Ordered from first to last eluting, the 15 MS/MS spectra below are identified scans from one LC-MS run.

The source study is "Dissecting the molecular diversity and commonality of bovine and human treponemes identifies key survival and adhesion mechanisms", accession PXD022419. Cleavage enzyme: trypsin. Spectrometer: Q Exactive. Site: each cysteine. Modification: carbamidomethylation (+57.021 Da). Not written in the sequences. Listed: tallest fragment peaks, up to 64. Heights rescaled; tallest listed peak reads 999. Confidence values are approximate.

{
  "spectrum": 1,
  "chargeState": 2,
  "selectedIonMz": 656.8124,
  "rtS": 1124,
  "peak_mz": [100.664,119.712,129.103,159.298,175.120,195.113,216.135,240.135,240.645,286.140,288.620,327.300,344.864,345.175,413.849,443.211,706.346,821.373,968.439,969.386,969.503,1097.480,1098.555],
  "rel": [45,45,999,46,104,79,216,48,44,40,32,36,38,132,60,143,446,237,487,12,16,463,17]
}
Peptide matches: {"SKEFDASSGTQR": "highly likely, 90%"}
Theoretical neutral mass: 1311.6055 Da; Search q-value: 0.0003
Annotated peaks: y1 at 175.120 | y7 at 706.346 | y8 at 821.373 | y9 at 968.439 | y10 at 1097.480 | b2 at 216.135 | b3 at 345.175

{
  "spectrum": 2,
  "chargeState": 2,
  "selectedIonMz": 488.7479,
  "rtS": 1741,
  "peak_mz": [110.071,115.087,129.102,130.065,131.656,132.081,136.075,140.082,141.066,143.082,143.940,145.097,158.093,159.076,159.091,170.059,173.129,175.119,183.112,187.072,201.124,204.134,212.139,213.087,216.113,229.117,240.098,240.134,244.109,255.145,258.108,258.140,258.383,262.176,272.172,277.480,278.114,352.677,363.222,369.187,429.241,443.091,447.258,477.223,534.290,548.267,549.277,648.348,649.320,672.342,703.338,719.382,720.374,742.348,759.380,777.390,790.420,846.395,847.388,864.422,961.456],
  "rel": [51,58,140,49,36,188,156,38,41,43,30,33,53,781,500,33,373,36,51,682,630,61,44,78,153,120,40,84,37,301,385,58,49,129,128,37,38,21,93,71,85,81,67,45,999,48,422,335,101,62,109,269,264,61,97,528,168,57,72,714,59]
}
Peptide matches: {"DAAAVYNPR": "almost certain, 99%"}
Theoretical neutral mass: 975.4774 Da; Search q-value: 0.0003
Annotated peaks: y1 at 175.119 | y2 at 272.172 | y4 at 549.277 | y5 at 648.348 | y6 at 719.382 | y7 at 790.420 | b2 at 187.072 | b3 at 258.108 | y1-NH3 at 158.093 | y2-NH3 at 255.145 | y3-NH3 at 369.187 | b3-H2O at 240.098 | a2 at 159.076 | imm(Y) at 136.075

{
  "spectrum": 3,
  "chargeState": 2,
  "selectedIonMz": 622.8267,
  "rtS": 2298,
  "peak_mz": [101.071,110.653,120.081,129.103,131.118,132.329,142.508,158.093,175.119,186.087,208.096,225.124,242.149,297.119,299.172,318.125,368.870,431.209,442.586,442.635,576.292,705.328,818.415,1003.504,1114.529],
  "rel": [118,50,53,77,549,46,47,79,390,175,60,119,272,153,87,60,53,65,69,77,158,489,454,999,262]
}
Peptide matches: {"LQGQLEQLCR": "almost certain, 99%"}
Theoretical neutral mass: 1243.6343 Da; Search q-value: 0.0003
Annotated peaks: y1 at 175.119 | y4 at 576.292 | y5 at 705.328 | y6 at 818.415 | y8 at 1003.504 | b2 at 242.149 | b3 at 299.172 | y1-NH3 at 158.093 | y2-NH3 at 318.125 | y3-NH3 at 431.209 | y9-NH3 at 1114.529 | b2-NH3 at 225.124 | int(QG) at 186.087 | imm(Q) at 101.071

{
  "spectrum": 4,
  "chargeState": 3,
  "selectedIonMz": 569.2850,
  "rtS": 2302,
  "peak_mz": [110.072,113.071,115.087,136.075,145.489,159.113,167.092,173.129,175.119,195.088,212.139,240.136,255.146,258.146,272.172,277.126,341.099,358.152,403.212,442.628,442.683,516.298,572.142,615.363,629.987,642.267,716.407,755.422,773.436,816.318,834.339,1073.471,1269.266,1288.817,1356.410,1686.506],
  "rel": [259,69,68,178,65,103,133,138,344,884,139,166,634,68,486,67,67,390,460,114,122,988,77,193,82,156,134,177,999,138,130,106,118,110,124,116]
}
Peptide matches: {"GHYSGGTSSVGTVIMPR": "almost certain, 99%"}
Theoretical neutral mass: 1704.8254 Da; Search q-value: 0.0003
Annotated peaks: y1 at 175.119 | y2 at 272.172 | y3 at 403.212 | y4 at 516.298 | y5 at 615.363 | y6 at 716.407 | y7 at 773.436 | b2 at 195.088 | b3 at 358.152 | b9 at 834.339 | y2-NH3 at 255.146 | y7-H2O at 755.422 | b7-H2O at 642.267 | b12-H2O at 1073.471 | a2 at 167.092 | int(VGT-H2O) at 240.136 | int(VGT) at 258.146 | imm(H) at 110.072 | imm(Y) at 136.075

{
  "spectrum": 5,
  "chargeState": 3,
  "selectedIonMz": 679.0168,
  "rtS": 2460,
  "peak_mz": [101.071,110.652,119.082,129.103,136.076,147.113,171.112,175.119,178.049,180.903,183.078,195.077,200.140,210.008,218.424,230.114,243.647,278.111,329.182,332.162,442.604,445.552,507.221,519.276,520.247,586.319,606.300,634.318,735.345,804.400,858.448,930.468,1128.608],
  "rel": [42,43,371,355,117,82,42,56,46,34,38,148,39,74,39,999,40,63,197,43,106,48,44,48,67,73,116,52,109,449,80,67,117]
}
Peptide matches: {"KASMILQAEAEKESAICR": "highly likely, 90%"}
Theoretical neutral mass: 2034.0238 Da; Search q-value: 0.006
Annotated peaks: y1 at 175.119 | y4 at 519.276 | y5 at 606.300 | y6 at 735.345 | b2 at 200.140 | imm(Q) at 101.071

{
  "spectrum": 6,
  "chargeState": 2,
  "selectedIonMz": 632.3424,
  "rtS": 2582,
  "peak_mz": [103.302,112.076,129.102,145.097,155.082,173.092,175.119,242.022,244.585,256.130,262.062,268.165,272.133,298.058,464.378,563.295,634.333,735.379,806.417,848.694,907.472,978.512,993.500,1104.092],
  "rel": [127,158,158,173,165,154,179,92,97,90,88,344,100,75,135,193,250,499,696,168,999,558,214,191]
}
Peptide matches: {"ATLATATATMVGR": "almost certain, 99%"}
Theoretical neutral mass: 1262.6653 Da; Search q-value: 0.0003
Annotated peaks: y1 at 175.119 | y5 at 563.295 | y6 at 634.333 | y7 at 735.379 | y8 at 806.417 | y9 at 907.472 | y10 at 978.512 | b2 at 173.092 | b2-H2O at 155.082 | b3-H2O at 268.165 | a2 at 145.097

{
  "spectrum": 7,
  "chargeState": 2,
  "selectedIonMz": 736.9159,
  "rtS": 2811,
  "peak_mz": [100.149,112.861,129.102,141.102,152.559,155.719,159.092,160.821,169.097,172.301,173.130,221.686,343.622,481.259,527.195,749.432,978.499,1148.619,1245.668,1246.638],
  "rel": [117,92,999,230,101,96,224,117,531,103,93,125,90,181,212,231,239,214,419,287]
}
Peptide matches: {"KVPAVNDFSLQVR": "highly likely, 90%"}
Theoretical neutral mass: 1471.8147 Da; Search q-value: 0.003
Annotated peaks: y6 at 749.432 | y8 at 978.499 | y10 at 1148.619 | y11 at 1245.668

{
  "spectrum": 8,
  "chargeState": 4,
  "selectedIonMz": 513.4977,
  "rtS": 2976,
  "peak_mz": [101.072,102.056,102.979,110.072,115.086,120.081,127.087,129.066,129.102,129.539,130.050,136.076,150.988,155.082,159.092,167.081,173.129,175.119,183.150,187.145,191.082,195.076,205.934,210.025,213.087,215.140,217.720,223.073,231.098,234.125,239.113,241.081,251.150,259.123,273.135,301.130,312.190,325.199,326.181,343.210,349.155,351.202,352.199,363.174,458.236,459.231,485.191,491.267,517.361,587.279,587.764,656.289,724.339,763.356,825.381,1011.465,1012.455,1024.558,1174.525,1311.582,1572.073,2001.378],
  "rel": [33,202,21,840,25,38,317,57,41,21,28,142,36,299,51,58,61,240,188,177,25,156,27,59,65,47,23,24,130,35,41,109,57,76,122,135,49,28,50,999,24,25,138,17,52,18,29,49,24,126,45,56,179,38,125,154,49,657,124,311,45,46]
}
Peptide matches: {"EEGPITLHYWTHEDPAR": "almost certain, 99%"}
Theoretical neutral mass: 2049.9545 Da; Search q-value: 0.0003
Annotated peaks: y1 at 175.119 | y3 at 343.210 | y4 at 458.236 | y5 at 587.279 | y6 at 724.339 | y7 at 825.381 | y8 at 1011.465 | y9 at 1174.525 | y9++ at 587.764 | y10 at 1311.582 | y10++ at 656.289 | y12++ at 763.356 | y3-H2O at 325.199 | y3-NH3 at 326.181 | b2-H2O at 241.081 | a1 at 102.056 | a2 at 231.098 | int(GP-CO) at 127.087 | int(GP) at 155.082 | int(IT-CO) at 187.145 | int(DP) at 213.087 | int(IT) at 215.140 | int(TH) at 239.113 | int(LH) at 251.150 | int(HY-CO) at 273.135 | int(HY) at 301.130 | int(PIT) at 312.190 | int(TLH) at 352.199 | imm(H) at 110.072 | imm(Y) at 136.076 | imm(W) at 159.092

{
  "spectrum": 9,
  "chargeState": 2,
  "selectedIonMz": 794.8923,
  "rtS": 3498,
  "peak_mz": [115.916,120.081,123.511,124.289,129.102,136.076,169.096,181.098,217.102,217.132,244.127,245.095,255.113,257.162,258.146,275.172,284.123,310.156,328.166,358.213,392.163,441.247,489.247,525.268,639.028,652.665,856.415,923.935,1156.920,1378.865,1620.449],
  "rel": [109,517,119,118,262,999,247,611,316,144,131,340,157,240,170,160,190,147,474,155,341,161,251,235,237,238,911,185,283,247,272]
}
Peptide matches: {"M[Oxidation]PFLIDPAYSYQK": "highly likely, 90%"}
Theoretical neutral mass: 1587.7643 Da; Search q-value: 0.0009
Annotated peaks: y2 at 275.172 | y4 at 525.268 | y7 at 856.415 | b2 at 245.095 | b3 at 392.163 | y1-H2O at 129.102 | y2-H2O at 257.162 | y2-NH3 at 258.146 | b2-CH4SO at 181.098 | b3-CH4SO at 328.166 | b4-CH4SO at 441.247 | a2 at 217.102 | int(PA) at 169.096 | int(DPA) at 284.123 | int(PFL) at 358.213 | imm(F) at 120.081 | imm(Y) at 136.076

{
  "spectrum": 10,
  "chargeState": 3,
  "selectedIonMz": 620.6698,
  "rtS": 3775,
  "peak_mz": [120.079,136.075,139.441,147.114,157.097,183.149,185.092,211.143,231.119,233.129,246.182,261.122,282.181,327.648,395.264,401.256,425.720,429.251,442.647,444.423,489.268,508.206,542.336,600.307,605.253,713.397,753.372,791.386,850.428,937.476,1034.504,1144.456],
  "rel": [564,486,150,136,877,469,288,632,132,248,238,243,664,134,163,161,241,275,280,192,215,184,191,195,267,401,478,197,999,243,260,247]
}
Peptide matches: {"IPIAFNGLPSPYTNEVK": "almost certain, 98%"}
Theoretical neutral mass: 1858.9829 Da; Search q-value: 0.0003
Annotated peaks: y1 at 147.114 | y2 at 246.182 | y4 at 489.268 | y6 at 753.372 | y7 at 850.428 | y7++ at 425.720 | y8 at 937.476 | y9 at 1034.504 | b2 at 211.143 | b4 at 395.264 | b5 at 542.336 | b7 at 713.397 | a2 at 183.149 | int(PS-CO) at 157.097 | int(PS) at 185.092 | int(PY-CO) at 233.129 | int(PY) at 261.122 | int(PIA) at 282.181 | int(PIAF) at 429.251 | int(YTNE) at 508.206 | int(PYTNE) at 605.253 | imm(F) at 120.079 | imm(Y) at 136.075

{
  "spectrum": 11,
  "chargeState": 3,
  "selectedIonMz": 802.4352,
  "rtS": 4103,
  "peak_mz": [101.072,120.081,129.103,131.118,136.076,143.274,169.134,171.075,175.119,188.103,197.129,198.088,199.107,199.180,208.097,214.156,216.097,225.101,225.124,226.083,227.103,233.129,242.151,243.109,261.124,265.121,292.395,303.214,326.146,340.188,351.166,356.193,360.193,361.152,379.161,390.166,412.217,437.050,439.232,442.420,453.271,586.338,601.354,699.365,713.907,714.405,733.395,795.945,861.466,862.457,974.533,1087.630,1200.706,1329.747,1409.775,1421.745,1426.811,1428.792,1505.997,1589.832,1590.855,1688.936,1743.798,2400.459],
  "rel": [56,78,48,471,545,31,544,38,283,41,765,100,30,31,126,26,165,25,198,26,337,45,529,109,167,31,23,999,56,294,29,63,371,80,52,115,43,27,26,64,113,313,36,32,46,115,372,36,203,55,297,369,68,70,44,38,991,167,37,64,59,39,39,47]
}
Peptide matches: {"LQNTYPVYPEILLQFPADKR": "almost certain, 99%"}
Theoretical neutral mass: 2404.2791 Da; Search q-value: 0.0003
Annotated peaks: y1 at 175.119 | y2 at 303.214 | y5 at 586.338 | y6 at 733.395 | y7 at 861.466 | y8 at 974.533 | y9 at 1087.630 | y10 at 1200.706 | y11 at 1329.747 | y12 at 1426.811 | y12++ at 713.907 | y14 at 1688.936 | b2 at 242.151 | b3 at 356.193 | y12-NH3 at 1409.775 | b2-NH3 at 225.124 | b4-H2O at 439.232 | a2 at 214.156 | int(PV-CO) at 169.134 | int(NT-CO) at 188.103 | int(PV) at 197.129 | int(NT-H2O) at 198.088 | int(PE-CO) at 199.107 | int(NT) at 216.097 | int(PE) at 227.103 | int(YP-CO) at 233.129 | int(QN) at 243.109 | int(YP) at 261.124 | int(TY) at 265.121 | int(PEI) at 340.188 | int(YPV) at 360.193 | int(NTY-H2O) at 361.152 | int(NTY) at 379.161 | int(YPE) at 390.166 | int(PADK) at 412.217 | int(PEIL) at 453.271 | imm(Q) at 101.072 | imm(F) at 120.081 | imm(Y) at 136.076

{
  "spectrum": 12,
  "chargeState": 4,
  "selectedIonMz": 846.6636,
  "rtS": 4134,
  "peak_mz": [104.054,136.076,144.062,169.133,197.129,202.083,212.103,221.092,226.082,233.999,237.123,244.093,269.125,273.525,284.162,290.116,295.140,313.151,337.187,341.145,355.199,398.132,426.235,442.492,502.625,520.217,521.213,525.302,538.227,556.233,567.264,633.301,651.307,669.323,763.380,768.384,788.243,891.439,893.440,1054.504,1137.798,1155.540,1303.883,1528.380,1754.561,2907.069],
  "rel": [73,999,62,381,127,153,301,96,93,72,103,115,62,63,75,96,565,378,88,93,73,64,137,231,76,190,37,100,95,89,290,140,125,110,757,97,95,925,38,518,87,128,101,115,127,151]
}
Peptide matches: {"ENPNTIVVAGGDNYQGTAISNLTYGAPVSAMMK": "highly likely, 90%"}
Theoretical neutral mass: 3382.6173 Da; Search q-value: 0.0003
Annotated peaks: y5 at 567.264 | y7 at 763.380 | y9 at 891.439 | y10 at 1054.504 | y11 at 1155.540 | b2 at 244.093 | b3 at 341.145 | b5 at 556.233 | b6 at 669.323 | b7 at 768.384 | b2-H2O at 226.082 | b5-H2O at 538.227 | b6-H2O at 651.307 | a3 at 313.151 | int(PV-CO) at 169.133 | int(PV) at 197.129 | int(SN) at 202.083 | int(NP) at 212.103 | int(YG) at 221.092 | int(PVS) at 284.162 | int(SAM) at 290.116 | int(APVS) at 355.199 | int(PNTI) at 426.235 | int(PNTIV) at 525.302 | imm(M) at 104.054 | imm(Y) at 136.076

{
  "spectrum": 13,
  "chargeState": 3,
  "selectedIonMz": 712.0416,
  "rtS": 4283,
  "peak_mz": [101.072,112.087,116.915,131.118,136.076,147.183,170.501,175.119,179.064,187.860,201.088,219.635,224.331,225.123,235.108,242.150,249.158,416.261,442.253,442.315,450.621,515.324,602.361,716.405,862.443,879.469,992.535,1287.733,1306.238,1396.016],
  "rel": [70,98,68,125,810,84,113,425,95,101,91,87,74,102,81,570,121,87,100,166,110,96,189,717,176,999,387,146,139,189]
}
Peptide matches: {"IQIETEDAEILYNSVLQR": "highly likely, 90%"}
Theoretical neutral mass: 2133.0954 Da; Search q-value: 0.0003
Annotated peaks: y1 at 175.119 | y3 at 416.261 | y4 at 515.324 | y5 at 602.361 | y6 at 716.405 | y7 at 879.469 | b2 at 242.150 | y7-NH3 at 862.443 | b2-NH3 at 225.123 | int(AE) at 201.088 | imm(Q) at 101.072 | imm(R-NH3) at 112.087 | imm(Y) at 136.076

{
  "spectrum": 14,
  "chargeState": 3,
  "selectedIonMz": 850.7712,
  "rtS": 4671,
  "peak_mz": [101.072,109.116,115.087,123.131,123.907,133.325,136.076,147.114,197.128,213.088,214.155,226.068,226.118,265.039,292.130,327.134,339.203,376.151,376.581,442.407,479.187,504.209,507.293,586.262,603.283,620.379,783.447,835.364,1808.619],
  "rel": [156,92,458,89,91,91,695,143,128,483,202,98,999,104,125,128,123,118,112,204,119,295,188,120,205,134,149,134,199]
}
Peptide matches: {"QLPDYQVAPQLSTYYYIFNVK": "highly likely, 90%"}
Theoretical neutral mass: 2549.2842 Da; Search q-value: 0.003
Annotated peaks: y1 at 147.114 | y4 at 507.293 | y5 at 620.379 | y6 at 783.447 | b3 at 339.203 | a1 at 101.072 | a2 at 214.155 | int(PDY) at 376.151 | int(PDYQ) at 504.209 | int(YYYI) at 603.283 | imm(Y) at 136.076

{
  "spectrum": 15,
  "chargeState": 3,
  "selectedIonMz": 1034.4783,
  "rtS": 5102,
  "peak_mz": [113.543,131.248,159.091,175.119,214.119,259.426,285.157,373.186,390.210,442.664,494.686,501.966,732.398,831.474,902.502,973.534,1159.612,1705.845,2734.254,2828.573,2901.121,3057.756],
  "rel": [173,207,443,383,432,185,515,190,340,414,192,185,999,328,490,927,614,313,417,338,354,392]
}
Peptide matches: {"NVAMSMTCPYTQMCGPLWAAVTAAVSQR": "highly likely, 90%"}
Theoretical neutral mass: 3100.4061 Da; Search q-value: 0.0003
Annotated peaks: y1 at 175.119 | y3 at 390.210 | y7 at 732.398 | y8 at 831.474 | y9 at 902.502 | y10 at 973.534 | y11 at 1159.612 | b2 at 214.119 | b3 at 285.157 | y3-NH3 at 373.186 | imm(W) at 159.091